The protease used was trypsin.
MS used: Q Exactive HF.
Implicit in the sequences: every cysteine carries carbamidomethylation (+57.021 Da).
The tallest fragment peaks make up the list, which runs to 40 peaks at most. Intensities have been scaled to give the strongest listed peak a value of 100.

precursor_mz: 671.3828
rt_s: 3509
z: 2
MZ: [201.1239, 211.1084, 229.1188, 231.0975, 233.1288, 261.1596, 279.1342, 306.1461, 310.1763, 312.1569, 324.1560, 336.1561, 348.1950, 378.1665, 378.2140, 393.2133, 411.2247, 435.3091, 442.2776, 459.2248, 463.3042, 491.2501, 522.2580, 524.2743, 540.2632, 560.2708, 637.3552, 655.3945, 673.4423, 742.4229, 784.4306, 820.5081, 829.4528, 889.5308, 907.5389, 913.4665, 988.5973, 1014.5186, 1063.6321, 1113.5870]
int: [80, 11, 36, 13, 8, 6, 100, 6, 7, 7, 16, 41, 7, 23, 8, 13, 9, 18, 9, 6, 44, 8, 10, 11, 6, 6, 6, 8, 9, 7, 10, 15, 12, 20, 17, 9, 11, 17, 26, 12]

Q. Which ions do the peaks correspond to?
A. 279.1342 [y2 +PY], 336.1561 [y3 +G], 522.2580 [y5 +SV], 463.3042 [b4], 673.4423 [b6 +PL], 820.5081 [b7 +F], 907.5389 [b8 +S], 1063.6321 [b10 +VG], 889.5308 [b8-H2O], 988.5973 [b9-H2O], 435.3091 [a4], 261.1596 [int LF], 348.1950 [int LFS]

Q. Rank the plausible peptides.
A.
  LVIHPLFSVGPY 0.99

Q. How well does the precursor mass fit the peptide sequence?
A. The m/z calculates to 671.3819, so the error is +1.3 ppm.